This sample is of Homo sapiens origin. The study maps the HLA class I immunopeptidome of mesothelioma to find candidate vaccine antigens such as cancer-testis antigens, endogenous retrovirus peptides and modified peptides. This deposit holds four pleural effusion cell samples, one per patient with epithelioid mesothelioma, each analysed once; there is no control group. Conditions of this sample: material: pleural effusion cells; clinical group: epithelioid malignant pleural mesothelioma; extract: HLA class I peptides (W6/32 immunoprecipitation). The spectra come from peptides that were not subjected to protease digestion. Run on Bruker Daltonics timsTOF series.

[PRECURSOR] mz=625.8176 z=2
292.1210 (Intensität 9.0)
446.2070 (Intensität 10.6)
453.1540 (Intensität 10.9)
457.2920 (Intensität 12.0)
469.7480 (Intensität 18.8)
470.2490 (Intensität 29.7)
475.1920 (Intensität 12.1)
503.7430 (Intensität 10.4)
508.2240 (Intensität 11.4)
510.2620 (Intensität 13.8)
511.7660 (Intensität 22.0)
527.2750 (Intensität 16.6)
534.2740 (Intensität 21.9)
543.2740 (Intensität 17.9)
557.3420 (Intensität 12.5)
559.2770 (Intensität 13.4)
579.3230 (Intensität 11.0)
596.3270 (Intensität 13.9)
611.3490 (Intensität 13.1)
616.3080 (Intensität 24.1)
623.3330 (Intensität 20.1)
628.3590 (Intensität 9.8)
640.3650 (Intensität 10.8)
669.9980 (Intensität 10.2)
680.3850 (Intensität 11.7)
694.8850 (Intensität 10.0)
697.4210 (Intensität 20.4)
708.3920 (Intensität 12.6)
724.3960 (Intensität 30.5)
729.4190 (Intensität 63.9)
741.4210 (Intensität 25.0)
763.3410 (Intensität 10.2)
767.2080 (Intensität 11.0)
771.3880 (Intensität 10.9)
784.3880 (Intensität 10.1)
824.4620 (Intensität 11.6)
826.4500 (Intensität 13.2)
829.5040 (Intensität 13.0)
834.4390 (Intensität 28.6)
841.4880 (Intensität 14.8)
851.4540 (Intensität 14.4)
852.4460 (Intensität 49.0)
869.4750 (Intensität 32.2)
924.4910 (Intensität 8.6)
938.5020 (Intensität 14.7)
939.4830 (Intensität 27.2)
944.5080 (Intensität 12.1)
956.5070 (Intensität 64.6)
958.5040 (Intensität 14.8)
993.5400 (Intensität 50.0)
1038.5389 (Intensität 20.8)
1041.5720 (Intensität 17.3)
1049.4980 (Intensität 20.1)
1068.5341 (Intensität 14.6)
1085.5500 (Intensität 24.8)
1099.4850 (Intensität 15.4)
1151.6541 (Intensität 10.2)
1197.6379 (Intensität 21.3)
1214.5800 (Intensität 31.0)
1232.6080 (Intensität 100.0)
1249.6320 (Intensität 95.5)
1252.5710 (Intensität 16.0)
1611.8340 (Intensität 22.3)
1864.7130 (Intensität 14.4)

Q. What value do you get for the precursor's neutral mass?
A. Neutral mass: 1249.621 Da; formula: (m/z − 1.00728) × 2.

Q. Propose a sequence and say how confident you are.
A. QELRITQSEF
Estimated probability: 0.99

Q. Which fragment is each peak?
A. b8-H2O^2 (469.75), b8-NH3^2 (470.25), b4-NH3 (510.26), b4 (527.28), b9-H2O^2 (534.27), b9^2 (543.27), b5-NH3 (623.33), b5 (640.37), b6-NH3 (724.40), b6 (741.42), a7 (841.49), b7-H2O (851.45), b7-NH3 (852.45), b7 (869.48), b8-H2O (938.50), b8-NH3 (939.48), b8 (956.51), y8 (993.54), b9-NH3 (1068.53), b9 (1085.55)

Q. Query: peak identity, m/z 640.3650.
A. At m/z 640.3650: b5, corresponding to the first 5 residues (QELRI), charge 1+.

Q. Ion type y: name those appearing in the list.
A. y8.